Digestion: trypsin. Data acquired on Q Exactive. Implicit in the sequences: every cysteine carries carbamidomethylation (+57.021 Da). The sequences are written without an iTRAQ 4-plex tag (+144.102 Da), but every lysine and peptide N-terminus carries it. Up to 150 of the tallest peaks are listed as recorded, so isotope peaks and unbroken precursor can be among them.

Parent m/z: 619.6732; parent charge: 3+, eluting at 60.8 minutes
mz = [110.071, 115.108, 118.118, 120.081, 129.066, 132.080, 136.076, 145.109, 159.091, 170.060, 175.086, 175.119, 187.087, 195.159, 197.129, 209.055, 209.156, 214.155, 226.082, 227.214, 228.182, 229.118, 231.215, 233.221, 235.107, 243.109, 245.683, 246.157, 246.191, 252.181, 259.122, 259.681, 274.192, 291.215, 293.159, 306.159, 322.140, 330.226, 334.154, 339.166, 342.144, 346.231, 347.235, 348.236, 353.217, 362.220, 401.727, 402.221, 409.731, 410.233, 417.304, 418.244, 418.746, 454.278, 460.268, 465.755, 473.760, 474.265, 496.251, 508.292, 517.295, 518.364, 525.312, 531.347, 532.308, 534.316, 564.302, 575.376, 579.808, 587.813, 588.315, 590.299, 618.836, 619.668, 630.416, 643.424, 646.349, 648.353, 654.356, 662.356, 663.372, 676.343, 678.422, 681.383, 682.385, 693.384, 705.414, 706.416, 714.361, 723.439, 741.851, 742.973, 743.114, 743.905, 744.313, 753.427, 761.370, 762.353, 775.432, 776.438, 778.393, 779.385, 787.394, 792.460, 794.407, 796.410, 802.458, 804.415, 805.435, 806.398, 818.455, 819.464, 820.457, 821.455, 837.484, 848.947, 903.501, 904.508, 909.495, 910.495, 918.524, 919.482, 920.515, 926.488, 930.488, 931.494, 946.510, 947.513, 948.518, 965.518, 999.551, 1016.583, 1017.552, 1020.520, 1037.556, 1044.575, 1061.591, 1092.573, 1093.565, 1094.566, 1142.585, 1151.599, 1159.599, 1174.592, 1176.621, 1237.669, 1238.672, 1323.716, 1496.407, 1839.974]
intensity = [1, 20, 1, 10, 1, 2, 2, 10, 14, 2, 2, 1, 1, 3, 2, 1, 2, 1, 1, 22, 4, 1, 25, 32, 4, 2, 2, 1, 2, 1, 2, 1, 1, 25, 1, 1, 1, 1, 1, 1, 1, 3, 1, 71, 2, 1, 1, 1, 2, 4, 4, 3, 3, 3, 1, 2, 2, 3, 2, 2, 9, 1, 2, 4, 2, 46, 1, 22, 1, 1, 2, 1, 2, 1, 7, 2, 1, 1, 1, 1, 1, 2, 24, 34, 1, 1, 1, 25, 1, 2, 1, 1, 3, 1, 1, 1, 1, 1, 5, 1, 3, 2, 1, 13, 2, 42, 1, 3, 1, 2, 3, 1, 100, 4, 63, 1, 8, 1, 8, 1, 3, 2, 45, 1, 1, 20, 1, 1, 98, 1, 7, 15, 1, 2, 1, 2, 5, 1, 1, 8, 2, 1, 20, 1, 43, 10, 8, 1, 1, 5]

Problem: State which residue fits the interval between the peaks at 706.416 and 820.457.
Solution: The residue matching the gap of 114.041 is asparagine (N), residue mass 114.043.

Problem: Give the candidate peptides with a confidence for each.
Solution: KTGMNQIDFWGK
Confidence: very strong

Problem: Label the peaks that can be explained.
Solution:
291.215,y1
348.236,y2
534.316,y3
681.383,y4
796.410,y5
909.495,y6
1037.556,y7
1151.599,y8
417.304,b1
209.156,b1++
259.681,b2++
575.376,b3
706.416,b4
820.457,b5
948.518,b6
1061.591,b7
1176.621,b8
662.356,b9++
330.226,y2-H2O
663.372,y4-H2O
778.393,y5-H2O
779.385,y5-NH3
1020.520,y7-NH3
401.727,b5-H2O++
402.221,b5-NH3++
931.494,b6-NH3
465.755,b6-H2O++
1044.575,b7-NH3
1159.599,b8-NH3
579.808,b8-H2O++
678.422,a4
792.460,a5
619.668,precursor+++
229.118,int. ID
243.109,int. NQ
306.159,int. FW-CO
334.154,int. FW
120.081,imm(F)
159.091,imm(W)
145.109,cleaved tag
115.108,reporter
682.385,y4 M+1
821.455,b5 M+1
910.495,y6 M+1

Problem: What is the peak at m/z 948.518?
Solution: m/z 948.518, ion b6, the first 6 residues (KTGMNQ), charge 1+.